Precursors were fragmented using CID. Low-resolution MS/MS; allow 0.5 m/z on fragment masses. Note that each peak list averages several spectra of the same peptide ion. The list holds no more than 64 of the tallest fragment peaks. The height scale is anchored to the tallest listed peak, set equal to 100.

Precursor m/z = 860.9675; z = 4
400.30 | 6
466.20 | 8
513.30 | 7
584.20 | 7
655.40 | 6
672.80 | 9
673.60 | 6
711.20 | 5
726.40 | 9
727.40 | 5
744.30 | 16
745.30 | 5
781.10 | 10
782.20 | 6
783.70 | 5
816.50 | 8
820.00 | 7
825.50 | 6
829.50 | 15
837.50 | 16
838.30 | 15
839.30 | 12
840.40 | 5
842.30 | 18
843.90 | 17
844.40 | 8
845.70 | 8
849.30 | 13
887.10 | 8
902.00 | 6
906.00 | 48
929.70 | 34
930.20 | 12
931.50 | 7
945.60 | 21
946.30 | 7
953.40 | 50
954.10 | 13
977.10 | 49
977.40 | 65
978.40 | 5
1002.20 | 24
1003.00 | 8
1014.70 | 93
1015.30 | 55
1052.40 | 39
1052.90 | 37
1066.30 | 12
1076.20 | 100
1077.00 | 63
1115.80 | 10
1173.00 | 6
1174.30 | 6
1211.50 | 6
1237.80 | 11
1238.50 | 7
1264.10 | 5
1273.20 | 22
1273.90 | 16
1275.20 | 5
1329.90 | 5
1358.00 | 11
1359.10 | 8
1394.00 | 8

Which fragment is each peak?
{"931.50": "y8", "466.20": "y8(2+)", "672.80": "y12(2+)", "781.10": "y14(2+)", "902.00": "y16(2+)", "945.60": "y17(2+)", "1002.20": "y18(2+)", "1066.30": "y19(2+)", "1115.80": "y20(2+)", "744.30": "y20(3+)", "1173.00": "y21(2+)", "1237.80": "y22(2+)", "1273.20": "y23(2+)", "849.30": "y23(3+)", "1329.90": "y24(2+)", "887.10": "y24(3+)", "1358.00": "y25(2+)", "906.00": "y25(3+)", "1394.00": "y26(2+)", "929.70": "y26(3+)", "953.40": "y27(3+)", "977.10": "y28(3+)", "1014.70": "y29(3+)", "1052.40": "y30(3+)", "1076.20": "y31(3+)", "400.30": "b4", "513.30": "b5", "655.40": "b7", "726.40": "b8", "1211.50": "b13", "820.00": "b17(2+)", "1264.10": "y23-H2O(2+)", "837.50": "y15(2+) or b25(3+)", "727.40": "b8 13C"}

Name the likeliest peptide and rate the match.
SKAILAAAGIAEDVKISELSEGQIDTLRDEVAK (confident)

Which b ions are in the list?
b4, b5, b7, b8, b13 and b17.

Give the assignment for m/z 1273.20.
m/z 1273.20 is due to y23(2+), that is, the last 23 residues (AEDVKISELSEGQIDTLRDEVAK), charge 2+.

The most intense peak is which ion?
That peak, m/z 1076.20, is y31(3+): the last 31 residues (AILAAAGIAEDVKISELSEGQIDTLRDEVAK), charge 3+.

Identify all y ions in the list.
y8, y12, y14, y16, y17, y18, y19, y20, y21, y22, y23, y24, y25, y26, y27, y28, y29, y30 and y31.